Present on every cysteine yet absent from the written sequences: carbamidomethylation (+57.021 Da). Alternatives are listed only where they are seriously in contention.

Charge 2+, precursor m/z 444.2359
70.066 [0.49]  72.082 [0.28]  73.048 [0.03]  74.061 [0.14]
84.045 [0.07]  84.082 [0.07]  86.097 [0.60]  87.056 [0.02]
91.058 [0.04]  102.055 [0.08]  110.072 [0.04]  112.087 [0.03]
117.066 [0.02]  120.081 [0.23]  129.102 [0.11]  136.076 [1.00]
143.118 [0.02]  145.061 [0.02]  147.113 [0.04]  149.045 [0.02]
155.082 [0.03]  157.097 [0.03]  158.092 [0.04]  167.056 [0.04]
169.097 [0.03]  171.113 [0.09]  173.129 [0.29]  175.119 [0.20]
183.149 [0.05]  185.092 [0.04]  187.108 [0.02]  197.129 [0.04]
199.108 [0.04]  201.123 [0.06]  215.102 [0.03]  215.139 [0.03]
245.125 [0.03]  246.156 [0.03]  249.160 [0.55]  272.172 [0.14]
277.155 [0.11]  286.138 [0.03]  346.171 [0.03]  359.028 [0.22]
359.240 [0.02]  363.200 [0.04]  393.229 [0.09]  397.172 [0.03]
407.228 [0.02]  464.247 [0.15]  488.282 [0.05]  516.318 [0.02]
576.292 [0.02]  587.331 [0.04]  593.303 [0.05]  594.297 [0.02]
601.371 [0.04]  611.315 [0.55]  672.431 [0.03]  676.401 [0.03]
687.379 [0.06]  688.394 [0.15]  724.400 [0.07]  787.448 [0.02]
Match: YLFTTSR (confidence 99%)
Modified residues: none; Formula: C41H62N10O12; Calculated mass: 886.4549 Da; Precursor error: +2.7 ppm; Matched intensity: 54%; Backbone bonds with an ion: 5 of 6; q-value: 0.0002; Species: Myxococcus xanthus; Measured neutral mass: 886.457 Da
Peaks accounted for: y1+ = 175.119 | y3+ = 363.200 | y4+ = 464.247 | y5+ = 611.315 | y6+ = 724.400 | b2+ = 277.155 | y1-NH3+ = 158.092 | y2-NH3+ = 245.125 | y3-NH3+ = 346.171 | y5-H2O+ = 593.303 | a2+ = 249.160 | T immonium = 74.061 | L/I immonium = 86.097 | R-NH3 immonium = 112.087 | F immonium = 120.081 | Y immonium = 136.076

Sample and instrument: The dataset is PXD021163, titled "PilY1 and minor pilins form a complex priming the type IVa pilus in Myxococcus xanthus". The sample material stems from Myxococcus xanthus DK 1622. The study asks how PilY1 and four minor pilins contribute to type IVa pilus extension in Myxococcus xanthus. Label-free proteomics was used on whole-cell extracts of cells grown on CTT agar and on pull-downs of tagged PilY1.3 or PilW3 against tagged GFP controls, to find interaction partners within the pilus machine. Recorded for this sample: strain: DK1622 derivative. The enzyme used for digestion was trypsin. Recorded on Q Exactive.